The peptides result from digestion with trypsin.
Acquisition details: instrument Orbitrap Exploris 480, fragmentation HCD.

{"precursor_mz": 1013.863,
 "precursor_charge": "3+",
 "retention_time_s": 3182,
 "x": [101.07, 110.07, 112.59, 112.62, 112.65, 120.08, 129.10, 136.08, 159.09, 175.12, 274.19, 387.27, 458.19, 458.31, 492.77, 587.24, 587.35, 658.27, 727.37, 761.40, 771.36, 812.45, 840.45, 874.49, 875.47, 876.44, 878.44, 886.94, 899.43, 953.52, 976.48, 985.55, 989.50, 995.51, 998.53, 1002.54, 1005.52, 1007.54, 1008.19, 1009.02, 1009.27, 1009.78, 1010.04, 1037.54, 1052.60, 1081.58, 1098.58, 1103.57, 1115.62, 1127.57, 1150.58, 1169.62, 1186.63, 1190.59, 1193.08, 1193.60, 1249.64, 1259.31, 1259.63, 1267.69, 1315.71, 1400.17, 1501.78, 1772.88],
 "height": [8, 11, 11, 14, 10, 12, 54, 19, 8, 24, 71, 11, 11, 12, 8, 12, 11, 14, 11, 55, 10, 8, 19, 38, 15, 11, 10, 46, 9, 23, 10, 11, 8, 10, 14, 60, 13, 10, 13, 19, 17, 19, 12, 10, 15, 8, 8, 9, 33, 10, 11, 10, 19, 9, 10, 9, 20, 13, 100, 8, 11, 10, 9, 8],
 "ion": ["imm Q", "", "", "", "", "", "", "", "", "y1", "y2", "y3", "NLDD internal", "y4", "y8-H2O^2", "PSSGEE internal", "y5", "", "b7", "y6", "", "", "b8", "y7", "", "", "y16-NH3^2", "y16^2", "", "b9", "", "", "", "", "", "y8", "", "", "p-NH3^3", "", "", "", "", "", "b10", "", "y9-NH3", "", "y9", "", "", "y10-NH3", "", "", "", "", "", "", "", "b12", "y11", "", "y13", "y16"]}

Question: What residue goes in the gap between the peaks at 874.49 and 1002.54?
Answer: Difference 128.05, in line with glutamine (Q) (residue mass 128.06).

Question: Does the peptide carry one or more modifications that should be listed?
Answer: Yes, namely propionamide on C23.

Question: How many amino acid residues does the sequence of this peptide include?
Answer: 28 residues.

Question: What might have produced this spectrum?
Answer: LGVNLDDLLVSQPSSGEEALQIC(pam)EALVR (prob. 0.90)

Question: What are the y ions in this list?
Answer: y1, y2, y3, y4, y5, y6, y7, y8, y9, y11, y13 and y16.

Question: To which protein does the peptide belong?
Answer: Protein RecA (recA, B2UPW5), residues 119 to 146.

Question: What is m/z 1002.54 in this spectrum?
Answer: The peak at m/z 1002.54 comes from y8, that is, the last 8 residues (QICEALVR), charge 1+.

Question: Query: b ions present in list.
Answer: b7, b8, b9, b10 and b12.